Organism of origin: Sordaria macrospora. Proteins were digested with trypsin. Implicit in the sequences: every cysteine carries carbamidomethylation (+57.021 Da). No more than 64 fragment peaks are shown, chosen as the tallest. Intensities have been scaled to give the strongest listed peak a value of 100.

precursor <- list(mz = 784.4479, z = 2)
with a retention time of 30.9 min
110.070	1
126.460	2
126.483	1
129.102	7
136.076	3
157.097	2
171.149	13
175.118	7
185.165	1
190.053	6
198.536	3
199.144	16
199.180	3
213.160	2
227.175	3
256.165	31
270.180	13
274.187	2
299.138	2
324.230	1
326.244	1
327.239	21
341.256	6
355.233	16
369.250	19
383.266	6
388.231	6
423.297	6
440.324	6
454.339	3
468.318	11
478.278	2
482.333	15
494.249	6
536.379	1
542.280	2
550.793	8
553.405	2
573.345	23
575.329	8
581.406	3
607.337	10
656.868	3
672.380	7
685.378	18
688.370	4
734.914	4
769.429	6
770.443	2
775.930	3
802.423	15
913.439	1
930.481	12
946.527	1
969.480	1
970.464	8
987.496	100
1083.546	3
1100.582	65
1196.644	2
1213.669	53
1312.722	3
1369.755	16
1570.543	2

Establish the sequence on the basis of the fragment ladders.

The precursor ion at m/z 784.4479 carries charge 2+, so its neutral mass is 1566.881 Da.

y ladder (C-terminus first), start = water + proton (19.018):
y1 175.118: +156.100 = R
y2 274.187: +99.069 = V
y3 388.231: +114.044 = N
y5 573.345: +185.114 = a mass that would fit G + K
y6 688.370: +115.025 = D
y7 802.423: +114.053 = N
y8 930.481: +128.058 = Q
y9 987.496: +57.015 = G
y10 1100.582: +113.086 = L/I
y11 1213.669: +113.087 = L/I
y12 1312.722: +99.053 = V
y13 1369.755: +57.033 = G
Between the last y ion and the whole peptide (MH+): 198.13 = a mass that would fit V + V

b series, read from the N-terminus, beginning at a proton (1.007):
b2 199.144: +198.137 = a mass that would fit V + V
b3 256.165: +57.021 = G
b4 355.233: +99.068 = V
b5 468.318: +113.085 = L/I
b6 581.406: +113.088 = L/I

What the steps support is [198.137]GVLLGQND[185.114]NVR; they leave the rest open. L stands for leucine or isoleucine, which have the same mass.

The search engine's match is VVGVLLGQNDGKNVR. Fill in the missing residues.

198.137 = VV (calculated 198.137)
185.114 = GK (calculated 185.116)
The peptide's calculated mass is 1566.884 Da.

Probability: 99%
What each peak is: y1 at 175.118; y2 at 274.187; y3 at 388.231; y5 at 573.345; y6 at 688.370; y7 at 802.423; y8 at 930.481; y9 at 987.496; y9²⁺ at 494.249; y10 at 1100.582; y10²⁺ at 550.793; y11 at 1213.669; y11²⁺ at 607.337; y12 at 1312.722; y12²⁺ at 656.868; y13 at 1369.755; y13²⁺ at 685.378; y14²⁺ at 734.914; b2 at 199.144; b3 at 256.165; b4 at 355.233; b5 at 468.318; b6 at 581.406; y8-NH3 at 913.439; y9-H2O at 969.480; y9-NH3 at 970.464; y10-NH3 at 1083.546; y10-NH3²⁺ at 542.280; y11-NH3 at 1196.644; a2 at 171.149; a4 at 327.239; a5 at 440.324; a6 at 553.405; precursor-NH3²⁺ at 775.930; internal VG-CO at 129.102; internal VG at 157.097; internal VL-CO at 185.165; internal LL-CO at 199.180; internal VL at 213.160; internal LL at 227.175; internal GVL at 270.180; internal VLL at 326.244; internal VGVL at 369.250; internal GVLL at 383.266